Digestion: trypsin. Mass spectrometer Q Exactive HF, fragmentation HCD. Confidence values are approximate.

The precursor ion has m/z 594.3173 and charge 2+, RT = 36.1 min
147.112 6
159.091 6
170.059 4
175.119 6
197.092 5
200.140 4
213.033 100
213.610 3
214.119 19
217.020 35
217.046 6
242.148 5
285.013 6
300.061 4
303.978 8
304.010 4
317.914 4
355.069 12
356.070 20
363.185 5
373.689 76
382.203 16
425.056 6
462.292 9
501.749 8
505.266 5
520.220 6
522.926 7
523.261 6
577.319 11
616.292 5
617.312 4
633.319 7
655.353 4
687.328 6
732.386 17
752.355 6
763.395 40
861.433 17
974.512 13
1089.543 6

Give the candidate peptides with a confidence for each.
VNLEVQAASEK, confident, 99%

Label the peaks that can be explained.
b2 at 214.119; y7 at 732.386; y8 at 861.433; y9 at 974.512; y6 at 633.319; y1 at 147.112; y3 at 363.185; y6-NH3 at 616.292; y5 at 505.266; b2-NH3 at 197.092

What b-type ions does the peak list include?
b2.

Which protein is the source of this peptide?
Large ribosomal subunit protein uL15m (mrpl15, Q6DGM3), residues 152 to 162.

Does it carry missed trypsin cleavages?
No, none.

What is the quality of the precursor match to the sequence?
Using the theoretical m/z of 594.3170, one obtains an error of +0.6 ppm.